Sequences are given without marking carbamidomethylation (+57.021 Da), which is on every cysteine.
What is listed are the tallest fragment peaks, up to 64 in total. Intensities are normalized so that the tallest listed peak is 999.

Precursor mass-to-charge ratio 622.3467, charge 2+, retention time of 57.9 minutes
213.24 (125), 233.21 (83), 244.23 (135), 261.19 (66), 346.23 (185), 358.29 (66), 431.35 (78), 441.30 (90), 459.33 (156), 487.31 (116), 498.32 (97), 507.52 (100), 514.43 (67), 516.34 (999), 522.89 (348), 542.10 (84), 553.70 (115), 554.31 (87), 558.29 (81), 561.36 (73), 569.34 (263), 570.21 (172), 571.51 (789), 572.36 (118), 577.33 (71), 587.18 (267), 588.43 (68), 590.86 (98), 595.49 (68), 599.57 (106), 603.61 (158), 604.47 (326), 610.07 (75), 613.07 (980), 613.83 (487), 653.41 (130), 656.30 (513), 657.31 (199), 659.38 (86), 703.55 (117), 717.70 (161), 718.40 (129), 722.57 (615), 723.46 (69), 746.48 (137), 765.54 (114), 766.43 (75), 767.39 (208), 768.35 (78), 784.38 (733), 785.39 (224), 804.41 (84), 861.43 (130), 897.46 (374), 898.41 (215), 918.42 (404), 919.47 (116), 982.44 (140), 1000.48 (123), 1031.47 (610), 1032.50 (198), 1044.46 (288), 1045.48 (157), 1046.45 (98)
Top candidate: LVLGDSTAGSVPK
Match confidence: confident
Runners-up: nothing close
Modified residues: none
Formula: C54H94N14O19
Calculated monoisotopic mass: 1242.6820 Da
Mass error: -2.5 ppm
Explained intensity: 33%
Cleavages seen: 8 of 12
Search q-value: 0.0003
Taxon: Magallana gigas
Observed mass: 1242.679 Da
Order not fixed by the main ion series: L1-V2, G9-V11, P12-K13
Ion assignments:
213.24 b(2)
244.23 y(2)
431.35 y(9)++
487.31 y(5)
498.32 b(5)
516.34 y(11)++
558.29 y(6)
613.07 precursor-H2O++
659.38 y(7)
746.48 y(8)
861.43 y(9)
918.42 y(10)
919.47 y(10) iso1
982.44 b(11)-H2O
1000.48 b(11)
1031.47 y(11)
1032.50 y(11) iso1

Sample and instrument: This one is from Magallana gigas. Recorded for this sample: material: gill mitochondria; extract: phosphoprotein-enriched mitochondrial proteins. The proteins underwent trypsin digestion. Fragmentation | CID. Fragment masses are of low resolution, good to about 0.5 m/z.